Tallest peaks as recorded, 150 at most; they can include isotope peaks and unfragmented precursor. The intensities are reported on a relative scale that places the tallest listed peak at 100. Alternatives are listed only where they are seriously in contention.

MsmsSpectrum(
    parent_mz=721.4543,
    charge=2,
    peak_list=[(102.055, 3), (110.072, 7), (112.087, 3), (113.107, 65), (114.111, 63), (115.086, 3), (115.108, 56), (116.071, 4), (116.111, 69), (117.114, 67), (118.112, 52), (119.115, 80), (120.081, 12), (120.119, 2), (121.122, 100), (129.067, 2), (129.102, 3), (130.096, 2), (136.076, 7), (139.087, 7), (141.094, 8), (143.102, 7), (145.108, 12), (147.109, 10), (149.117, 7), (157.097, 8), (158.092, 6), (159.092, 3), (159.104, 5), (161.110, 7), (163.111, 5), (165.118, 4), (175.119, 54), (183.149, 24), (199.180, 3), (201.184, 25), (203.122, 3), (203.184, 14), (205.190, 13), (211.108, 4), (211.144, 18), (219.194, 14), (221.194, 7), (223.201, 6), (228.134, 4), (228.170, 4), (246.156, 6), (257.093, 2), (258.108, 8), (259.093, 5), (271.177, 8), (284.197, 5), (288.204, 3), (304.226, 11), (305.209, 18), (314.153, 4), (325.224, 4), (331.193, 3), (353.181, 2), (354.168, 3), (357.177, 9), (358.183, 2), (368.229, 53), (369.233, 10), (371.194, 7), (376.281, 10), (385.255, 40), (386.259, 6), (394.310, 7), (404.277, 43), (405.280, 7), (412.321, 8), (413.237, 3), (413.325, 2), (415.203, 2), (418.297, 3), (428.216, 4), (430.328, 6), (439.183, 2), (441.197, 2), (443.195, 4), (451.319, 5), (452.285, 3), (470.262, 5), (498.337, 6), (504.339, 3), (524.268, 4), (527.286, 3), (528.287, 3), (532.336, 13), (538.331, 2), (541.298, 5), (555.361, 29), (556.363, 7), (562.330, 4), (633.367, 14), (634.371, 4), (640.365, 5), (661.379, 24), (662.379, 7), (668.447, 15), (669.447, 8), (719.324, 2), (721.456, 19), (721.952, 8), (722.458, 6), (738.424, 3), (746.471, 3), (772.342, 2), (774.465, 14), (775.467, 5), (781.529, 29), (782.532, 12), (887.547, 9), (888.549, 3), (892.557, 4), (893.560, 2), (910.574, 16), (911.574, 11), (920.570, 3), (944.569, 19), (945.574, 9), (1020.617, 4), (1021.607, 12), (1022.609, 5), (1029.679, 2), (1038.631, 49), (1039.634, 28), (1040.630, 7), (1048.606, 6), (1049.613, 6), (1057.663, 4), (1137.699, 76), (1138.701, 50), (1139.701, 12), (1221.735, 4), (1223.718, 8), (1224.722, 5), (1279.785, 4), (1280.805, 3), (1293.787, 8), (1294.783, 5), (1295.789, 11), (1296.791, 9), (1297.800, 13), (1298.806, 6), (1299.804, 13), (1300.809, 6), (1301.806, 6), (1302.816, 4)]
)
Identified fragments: reporter ion 121.122; reporter ion 119.115; b8-17 1137.699; reporter ion 116.111; reporter ion 117.114; reporter ion 113.107; reporter ion 114.111; reporter ion 115.108; y1 175.119; y3-17 368.229; reporter ion 118.112; b8-17 13C 1138.701; y9 1038.631; b1 404.277; y3 385.255; y5 555.361; y7 781.529; y9 13C 1039.634; b3 661.379; internal IP-28 183.149; prec^2 721.456; b6 944.569; internal IP 211.144; y8 910.574; y6 668.447; b4 774.465; b2 532.336; b8-17 13C2 1139.701; y7 13C 782.532; y9-17 1021.607; y8 13C 911.574; a1 376.281; y3-17 13C 369.233; b5 887.547; b6 13C 945.574; prec^2 13C 721.952; y2-17 271.177; internal QE 258.108; y6 13C 669.447; b3 13C 662.379; y9 13C2 1040.630; internal QEL 371.194; y5 13C 556.363; b1 13C 405.280; y3 13C 386.259; prec^2 13C2 722.458; y4 498.337; y1-17 158.092; internal LLG 284.197; y9-17 13C 1022.609; b4 13C 775.467; y9-18 1020.617; y8-18 892.557; b7 1057.663; imm(R-17) 112.087; y2 288.204; b5 13C 888.549; imm(E) 102.055; internal ELLG 413.237; a4 746.471; a2 504.339; internal QEL-18 353.181; reporter ion 120.119; y8-18 13C 893.560; y5-17 538.331
Shortlist:
* (+304.21)-VQELLGIPIR, probability 99%
Mods: an iTRAQ 8-plex tag on the N-terminus
Monoisotopic mass: 1440.8971 Da
Precursor error: -2.1 ppm
Explained intensity: 73%
Bond coverage: 9 of 9
Protein match: Adenylosuccinate synthetase (PHATRDRAFT_26256, B7FUM7)
Neutral mass: 1440.894 Da

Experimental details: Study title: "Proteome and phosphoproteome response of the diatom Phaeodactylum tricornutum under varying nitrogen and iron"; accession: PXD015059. Species sampled: Phaeodactylum tricornutum. Sample details: material: cells. Proteolysis was carried out with trypsin. Mass spectrometer used: LTQ Orbitrap Velos.